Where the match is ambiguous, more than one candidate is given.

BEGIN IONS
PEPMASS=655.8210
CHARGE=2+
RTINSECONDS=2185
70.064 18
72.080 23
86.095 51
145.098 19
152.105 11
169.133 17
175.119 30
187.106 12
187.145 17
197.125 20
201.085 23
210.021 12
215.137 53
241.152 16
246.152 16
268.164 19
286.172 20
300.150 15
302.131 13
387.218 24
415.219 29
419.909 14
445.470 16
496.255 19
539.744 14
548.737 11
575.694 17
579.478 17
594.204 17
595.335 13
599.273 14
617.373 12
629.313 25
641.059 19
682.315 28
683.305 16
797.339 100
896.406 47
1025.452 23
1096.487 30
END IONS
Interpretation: LTAEVDGESYAR (confidence 99%)
Intensity explained: 66% | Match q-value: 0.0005 | Protein match: Oxidoreductase (hmp, I3R2X4) | Taxon: Haloferax mediterranei | Observed mass: 1309.627 Da
What each peak is:
175.119 → y1 +R
246.152 → y2 +A
496.255 → y4 +SY
682.315 → y6 +GE
797.339 → y7 +D
896.406 → y8 +V
1025.452 → y9 +E
1096.487 → y10 +A
599.273 → y11²⁺ +T
215.137 → b2 +LT
286.172 → b3 +A
415.219 → b4 +E
629.313 → b6 +VD
539.744 → y10-H2O²⁺
197.125 → b2-H2O
268.164 → b3-H2O
187.145 → a2
201.085 → internal AE
72.080 → immonium V
86.095 → immonium L/I

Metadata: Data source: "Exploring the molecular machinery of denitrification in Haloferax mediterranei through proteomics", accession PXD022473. Derived from Haloferax mediterranei ATCC 33500. Enzymatic digestion was performed using trypsin. Fragmentation method: CID.